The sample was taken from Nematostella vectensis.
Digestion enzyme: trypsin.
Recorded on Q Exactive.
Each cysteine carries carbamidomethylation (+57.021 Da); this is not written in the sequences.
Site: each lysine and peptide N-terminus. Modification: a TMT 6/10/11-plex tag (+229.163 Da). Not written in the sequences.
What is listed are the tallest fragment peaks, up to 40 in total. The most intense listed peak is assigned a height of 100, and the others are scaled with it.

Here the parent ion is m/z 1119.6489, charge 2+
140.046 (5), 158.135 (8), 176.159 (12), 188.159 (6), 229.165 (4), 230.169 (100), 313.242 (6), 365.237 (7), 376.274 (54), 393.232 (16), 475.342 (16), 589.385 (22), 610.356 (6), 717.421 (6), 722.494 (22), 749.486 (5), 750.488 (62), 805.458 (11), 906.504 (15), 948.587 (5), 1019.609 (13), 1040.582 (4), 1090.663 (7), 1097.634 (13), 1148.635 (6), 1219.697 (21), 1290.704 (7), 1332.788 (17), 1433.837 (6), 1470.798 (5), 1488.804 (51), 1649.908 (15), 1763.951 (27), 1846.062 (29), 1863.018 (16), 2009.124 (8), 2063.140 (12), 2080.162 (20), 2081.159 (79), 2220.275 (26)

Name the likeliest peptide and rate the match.
YKPTAAEITSENVK
Confidence in the match: 99%

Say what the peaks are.
376.27 y1, 475.34 y2, 589.39 y3, 805.46 y5, 906.50 y6, 1148.64 y8, 1290.70 y10, 1488.80 y12, 1846.06 y13, 393.23 b1, 750.49 b2, 948.59 b4, 1090.66 b6, 1219.70 b7, 610.36 b7²⁺, 1332.79 b8, 1433.84 b9, 717.42 b9²⁺, 1649.91 b11, 1763.95 b12, 1863.02 b13, 1470.80 y12-H2O, 365.24 a1, 722.49 a2, 230.17 cleaved tag